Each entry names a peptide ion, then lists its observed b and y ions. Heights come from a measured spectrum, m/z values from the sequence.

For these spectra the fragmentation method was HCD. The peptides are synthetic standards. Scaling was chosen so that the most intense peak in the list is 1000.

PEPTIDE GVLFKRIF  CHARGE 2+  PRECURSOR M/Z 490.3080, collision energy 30
157.097[250] = b2
166.086[590] = y1
270.181[290] = b3
279.170[30] = y2
351.227[80] = b6(2+)
355.721[280] = y5(2+)
407.769[70] = b7(2+)
412.263[1000] = y6(2+)
435.271[140] = y3
461.797[100] = y7(2+)
563.366[530] = y4
701.446[40] = b6
710.435[990] = y5
823.519[650] = y6

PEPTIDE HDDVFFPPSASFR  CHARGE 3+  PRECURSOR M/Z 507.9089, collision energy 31
175.119[100] = y1
253.093[90] = b2
332.674[220] = y6(2+)
368.120[140] = b3
381.201[550] = y7(2+)
409.219[60] = y3
467.188[300] = b4
480.257[80] = y4
567.289[200] = y5
614.257[520] = b5
635.317[50] = y11(2+)
664.341[1000] = y6

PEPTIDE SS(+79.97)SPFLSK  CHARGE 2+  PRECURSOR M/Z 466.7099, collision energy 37
147.113[520] = y1
234.145[1000] = y2
255.038[60] = b2
296.179[760] = y5(2+)
347.229[800] = y3
494.297[530] = y4
591.350[970] = y5
678.382[110] = y6

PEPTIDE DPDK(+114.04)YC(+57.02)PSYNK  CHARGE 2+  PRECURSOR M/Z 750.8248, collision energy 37
147.113[320] = y1
213.087[220] = b2
261.156[570] = y2
328.114[200] = b3
424.219[190] = y3
511.251[170] = y4
570.252[130] = b4
608.304[1000] = y5
733.315[120] = b5
768.334[480] = y6
931.398[370] = y7
1288.563[90] = y9

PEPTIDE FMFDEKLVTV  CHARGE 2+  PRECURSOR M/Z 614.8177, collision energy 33
118.086[260] = y1
219.134[1000] = y2
279.116[750] = b2
318.202[30] = y3
426.185[50] = b3
456.220[20] = b7(2+)
475.763[10] = y8(2+)
541.212[70] = b4
559.381[140] = y5
670.254[130] = b5
688.424[180] = y6
798.349[120] = b6
803.451[200] = y7
911.433[370] = b7
950.519[400] = y8
1010.502[190] = b8
1081.560[50] = y9
1111.549[20] = b9

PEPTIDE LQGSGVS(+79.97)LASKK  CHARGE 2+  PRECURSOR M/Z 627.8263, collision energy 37
147.113[450] = y1
242.150[1000] = b2
275.208[280] = y2
299.171[280] = b3
362.240[470] = y3
433.277[520] = y4
546.361[180] = y5
713.359[180] = y6
869.449[100] = y8
956.481[90] = y9
1013.503[320] = y10

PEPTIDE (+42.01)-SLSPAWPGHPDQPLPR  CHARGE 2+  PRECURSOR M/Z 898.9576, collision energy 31
175.119[20] = y1
243.134[100] = b2
272.172[70] = y2
330.166[390] = b3
427.219[190] = b4
480.257[100] = y8(2+)
482.309[120] = y4
498.256[340] = b5
508.767[20] = y9(2+)
557.294[360] = y10(2+)
610.367[410] = y5
650.333[160] = y11(2+)
684.335[60] = b6
685.852[10] = y12(2+)
725.394[20] = y6
734.378[230] = y13(2+)
777.894[40] = y14(2+)
822.447[450] = y7
834.436[10] = y15(2+)
959.506[50] = y8
975.468[40] = b9
1016.527[80] = y9
1113.580[1000] = y10
1187.548[20] = b11
1299.659[80] = y11
1315.607[10] = b12
1370.696[40] = y12
1467.749[130] = y13
1554.781[10] = y14

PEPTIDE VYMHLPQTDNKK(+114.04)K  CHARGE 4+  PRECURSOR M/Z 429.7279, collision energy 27
147.113[100] = y1
263.139[50] = b2
266.123[30] = b4(2+)
316.198[80] = y4(2+)
358.196[120] = y8(3+)
373.711[20] = y5(2+)
424.235[100] = y6(2+)
441.577[590] = y10(3+)
485.258[470] = y11(3+)
488.265[50] = y7(2+)
517.346[30] = y3
531.238[120] = b4
536.791[1000] = y8(2+)
539.612[950] = y12(3+)
593.333[500] = y9(2+)
631.389[80] = y4
644.323[30] = b5
661.862[390] = y10(2+)
727.383[90] = y11(2+)
746.416[100] = y5
847.463[140] = y6
975.522[20] = y7
1072.575[220] = y8

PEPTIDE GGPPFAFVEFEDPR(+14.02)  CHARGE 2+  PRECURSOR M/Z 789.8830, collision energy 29
189.135[30] = y1
212.103[70] = b3
286.187[1000] = y2
456.224[30] = b5
527.261[110] = b6
674.330[100] = b7
677.325[20] = y5
732.862[270] = y12(2+)
773.398[70] = b8
806.368[110] = y6
905.436[110] = y7
1052.505[230] = y8
1123.542[100] = y9
1270.610[60] = y10
1367.663[240] = y11

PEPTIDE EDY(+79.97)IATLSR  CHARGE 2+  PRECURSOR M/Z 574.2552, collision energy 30
175.119[80] = y1
245.077[50] = b2
262.151[190] = y2
375.235[260] = y3
476.283[480] = y4
488.106[130] = b3
509.734[20] = y8(2+)
547.320[1000] = y5
601.191[30] = b4
660.404[280] = y6
903.434[120] = y7
1018.461[40] = y8

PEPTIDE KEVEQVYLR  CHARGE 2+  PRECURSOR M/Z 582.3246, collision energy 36
175.119[250] = y1
258.145[100] = b2
288.203[60] = y2
357.213[60] = b3
451.266[150] = y3
550.335[170] = y4
678.393[400] = y5
713.383[30] = b6
807.436[570] = y6
906.504[1000] = y7
1035.547[780] = y8

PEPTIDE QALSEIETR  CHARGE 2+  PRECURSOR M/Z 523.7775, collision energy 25
175.119[50] = y1
200.103[280] = b2
276.167[300] = y2
313.187[230] = b3
367.688[110] = y6(2+)
400.219[10] = b4
405.209[400] = y3
424.230[130] = y7(2+)
518.293[640] = y4
529.262[10] = b5
647.336[460] = y5
734.368[1000] = y6
847.452[640] = y7
918.489[90] = y8

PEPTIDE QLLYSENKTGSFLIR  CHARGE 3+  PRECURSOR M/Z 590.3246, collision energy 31
175.119[140] = y1
242.150[180] = b2
288.203[70] = y2
355.234[100] = b3
401.287[100] = y3
461.279[100] = y8(2+)
518.297[240] = b4
548.355[110] = y4
582.822[130] = y10(2+)
626.338[1000] = y11(2+)
635.388[160] = y5
692.409[730] = y6
707.870[900] = y12(2+)
764.412[720] = y13(2+)
793.457[940] = y7
820.954[110] = y14(2+)
921.552[130] = y8
1035.595[100] = y9
1164.637[20] = y10
1251.669[50] = y11